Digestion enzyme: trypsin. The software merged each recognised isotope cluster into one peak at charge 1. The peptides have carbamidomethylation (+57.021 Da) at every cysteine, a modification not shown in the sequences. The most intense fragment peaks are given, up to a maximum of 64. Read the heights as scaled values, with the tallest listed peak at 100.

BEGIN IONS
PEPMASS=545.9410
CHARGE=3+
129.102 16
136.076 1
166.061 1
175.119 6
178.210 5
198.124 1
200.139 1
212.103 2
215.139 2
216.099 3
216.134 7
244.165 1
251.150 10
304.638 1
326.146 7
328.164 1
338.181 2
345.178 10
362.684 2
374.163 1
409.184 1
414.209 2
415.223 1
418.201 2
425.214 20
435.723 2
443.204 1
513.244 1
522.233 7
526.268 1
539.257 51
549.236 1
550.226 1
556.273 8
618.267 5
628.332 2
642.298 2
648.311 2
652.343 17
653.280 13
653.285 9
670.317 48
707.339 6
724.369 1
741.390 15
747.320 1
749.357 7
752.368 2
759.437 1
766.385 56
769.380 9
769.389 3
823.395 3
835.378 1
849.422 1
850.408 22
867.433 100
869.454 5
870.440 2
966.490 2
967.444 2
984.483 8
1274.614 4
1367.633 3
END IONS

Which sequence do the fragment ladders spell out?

The precursor sits at m/z 545.9410 with charge 3+, so the neutral mass is 1634.801 Da.

y series from the C-terminal end, starting value H2O + H+ (19.018):
y1 175.119: +156.101 = R
y2 338.181: +163.062 = Y
y3 425.214: +87.033 = S
y4 539.257: +114.043 = N
y5 652.343: +113.086 = L/I
y6 766.385: +114.042 = N
y7 867.433: +101.048 = T
y8 966.490: +99.057 = V
Spacing between the final y ion and MH+: 669.32 = an unread stretch

From the N-terminus, the b series, with one proton (1.007) as its origin:
b2 216.134: +215.127 = a gap consistent with K + S
b3 345.178: +129.044 = E
b5 556.273: +211.095 = a gap consistent with N + P
b6 670.317: +114.044 = N
b7 769.380: +99.063 = V
b8 870.440: +101.060 = T
b9 984.483: +114.043 = N

Result: <gap 215.127>E<gap 211.095>NVTNLNSYR, incomplete where a mass is shown. Leu and Ile weigh the same, so both are written L.

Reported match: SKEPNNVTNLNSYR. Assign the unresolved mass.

215.127 Da is SK, whose residues add up to 215.127.
211.095 Da is PN, whose residues add up to 211.096.
Calculated mass 1634.801 Da; observed 1634.801 Da.

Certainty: confident
Ions assigned:
175.119,y1
338.181,y2
425.214,y3
539.257,y4
652.343,y5
766.385,y6
867.433,y7
966.490,y8
216.134,b2
345.178,b3
556.273,b5
670.317,b6
769.380,b7
870.440,b8
435.723,b8++
984.483,b9
522.233,y4-NH3
749.357,y6-NH3
849.422,y7-H2O
850.408,y7-NH3
1274.614,y11-NH3
198.124,b2-H2O
653.285,b6-NH3
752.368,b7-NH3
967.444,b9-NH3
741.390,a7
212.103,internal PN
216.099,internal TN
326.146,internal PNN
328.164,internal NNV
136.076,immonium Y